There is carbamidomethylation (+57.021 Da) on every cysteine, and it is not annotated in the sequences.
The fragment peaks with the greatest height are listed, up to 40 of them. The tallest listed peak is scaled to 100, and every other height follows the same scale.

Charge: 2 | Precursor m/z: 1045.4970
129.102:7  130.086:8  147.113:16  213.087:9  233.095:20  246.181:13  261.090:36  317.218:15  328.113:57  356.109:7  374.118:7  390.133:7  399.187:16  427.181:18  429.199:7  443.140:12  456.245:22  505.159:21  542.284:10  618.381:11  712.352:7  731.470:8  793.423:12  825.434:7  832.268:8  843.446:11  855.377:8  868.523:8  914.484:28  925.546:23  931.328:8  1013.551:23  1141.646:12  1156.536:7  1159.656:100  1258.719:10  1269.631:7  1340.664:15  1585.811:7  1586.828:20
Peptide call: MEEDPDDVPHGHITSLAVK
Probability: 99%
Other candidates: nothing close
PTMs: none | Calculated monoisotopic mass: 2088.9786 Da | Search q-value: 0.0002 | Observed mass: 2088.979 Da
Identified fragments:
129.102:7 [y1-H2O]  130.086:8 [y1-NH3]  147.113:16 [y1]  213.087:9 [internal-DP]  233.095:20 [a2]  246.181:13 [y2]  261.090:36 [b2]  317.218:15 [y3]  328.113:57 [internal-DPD]  356.109:7 [internal-EED-H2O]  374.118:7 [internal-EED]  390.133:7 [b3]  399.187:16 [none]  427.181:18 [internal-PDDV]  429.199:7 [internal-PHGH]  443.140:12 [internal-DPDD]  456.245:22 [none]  505.159:21 [b4]  542.284:10 [internal-PHGHI]  618.381:11 [y6]  712.352:7 [none]  731.470:8 [y7]  793.423:12 [y15^2]  825.434:7 [none]  832.268:8 [b7]  843.446:11 [none]  855.377:8 [none]  868.523:8 [y8]  914.484:28 [none]  925.546:23 [y9]  931.328:8 [b8]  1013.551:23 [none]  1141.646:12 [y11-H2O]  1156.536:7 [none]  1159.656:100 [y11]  1258.719:10 [y12]  1269.631:7 [none]  1340.664:15 [none]  1585.811:7 [none]  1586.828:20 [none]

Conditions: Sample conditions: material: cells. Protease for the digest: trypsin. These spectra were measured on Orbitrap Fusion Lumos.